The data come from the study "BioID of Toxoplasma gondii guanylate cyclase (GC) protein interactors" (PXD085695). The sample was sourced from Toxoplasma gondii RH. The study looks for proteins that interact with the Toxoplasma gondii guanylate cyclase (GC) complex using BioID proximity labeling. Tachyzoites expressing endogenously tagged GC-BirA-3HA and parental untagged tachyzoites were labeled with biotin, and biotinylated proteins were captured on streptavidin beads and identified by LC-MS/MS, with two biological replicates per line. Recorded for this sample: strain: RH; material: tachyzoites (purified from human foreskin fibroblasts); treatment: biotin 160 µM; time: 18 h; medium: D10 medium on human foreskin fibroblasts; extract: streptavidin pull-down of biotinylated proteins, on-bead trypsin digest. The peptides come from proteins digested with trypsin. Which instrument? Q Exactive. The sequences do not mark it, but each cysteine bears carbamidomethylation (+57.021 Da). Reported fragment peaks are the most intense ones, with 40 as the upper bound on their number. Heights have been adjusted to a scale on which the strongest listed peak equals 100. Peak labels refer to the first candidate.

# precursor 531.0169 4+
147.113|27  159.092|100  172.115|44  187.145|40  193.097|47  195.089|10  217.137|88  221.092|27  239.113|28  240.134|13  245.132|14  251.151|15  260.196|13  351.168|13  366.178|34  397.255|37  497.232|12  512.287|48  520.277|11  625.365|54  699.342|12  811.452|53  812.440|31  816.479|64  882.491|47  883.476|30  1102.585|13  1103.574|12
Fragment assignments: y1 +K (147.113), y2 +L (260.196), y3 +H (397.255), y4 +D (512.287), y5 +I (625.365), y6 +W (811.452), y7 +A (882.491), y9 +GY (1102.585), b2-NH3 (240.134), b4-NH3 (497.232), b6-NH3²⁺ (366.178), int(GY-CO) (193.097), int(GY) (221.092), int(HL) (251.151), immonium W (159.092)
Assignment: QKEQFSDGVGYAWIDHLK (confidence 90%)
Modified residues: none | Molecular formula: C97H141N25O29 | Calculated monoisotopic mass: 2120.0327 Da | Precursor error: +2.7 ppm | Backbone bonds with an ion: 8 of 17 | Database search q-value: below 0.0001